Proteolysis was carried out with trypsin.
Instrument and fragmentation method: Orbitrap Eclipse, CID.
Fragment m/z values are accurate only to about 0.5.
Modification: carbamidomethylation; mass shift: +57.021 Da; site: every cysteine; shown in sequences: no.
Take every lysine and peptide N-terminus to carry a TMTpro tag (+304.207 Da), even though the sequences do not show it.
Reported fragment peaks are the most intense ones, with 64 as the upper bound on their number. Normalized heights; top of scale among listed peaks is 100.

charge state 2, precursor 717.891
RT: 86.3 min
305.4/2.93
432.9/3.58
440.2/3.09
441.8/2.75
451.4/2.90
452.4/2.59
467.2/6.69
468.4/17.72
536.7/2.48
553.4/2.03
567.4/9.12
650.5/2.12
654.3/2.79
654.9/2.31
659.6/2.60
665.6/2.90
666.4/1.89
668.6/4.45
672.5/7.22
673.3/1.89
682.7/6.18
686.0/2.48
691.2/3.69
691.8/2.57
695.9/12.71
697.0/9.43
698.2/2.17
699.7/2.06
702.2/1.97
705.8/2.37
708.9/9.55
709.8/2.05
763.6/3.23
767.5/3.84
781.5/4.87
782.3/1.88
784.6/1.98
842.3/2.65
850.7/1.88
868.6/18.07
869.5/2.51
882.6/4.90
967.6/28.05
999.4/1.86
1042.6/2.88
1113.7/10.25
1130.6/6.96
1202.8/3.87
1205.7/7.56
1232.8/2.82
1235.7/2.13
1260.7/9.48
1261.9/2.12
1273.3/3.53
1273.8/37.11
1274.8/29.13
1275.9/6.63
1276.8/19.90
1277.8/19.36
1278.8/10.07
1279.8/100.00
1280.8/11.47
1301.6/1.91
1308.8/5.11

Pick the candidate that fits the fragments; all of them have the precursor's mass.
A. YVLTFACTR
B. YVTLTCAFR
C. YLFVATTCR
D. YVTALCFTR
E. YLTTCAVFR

Option B, YVTLTCAFR.

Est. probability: 0.99
Peak labels: 468.4 b1 | 553.4 y4 | 567.4 b2 | 650.5 b3-H2O | 654.3 y5 | 708.9 p-H2O²⁺ | 763.6 b4-H2O | 767.5 y6 | 781.5 b4 | 868.6 y7 | 869.5 y7+i | 882.6 b5 | 967.6 y8 | 1042.6 b6 | 1113.7 b7 | 1260.7 b8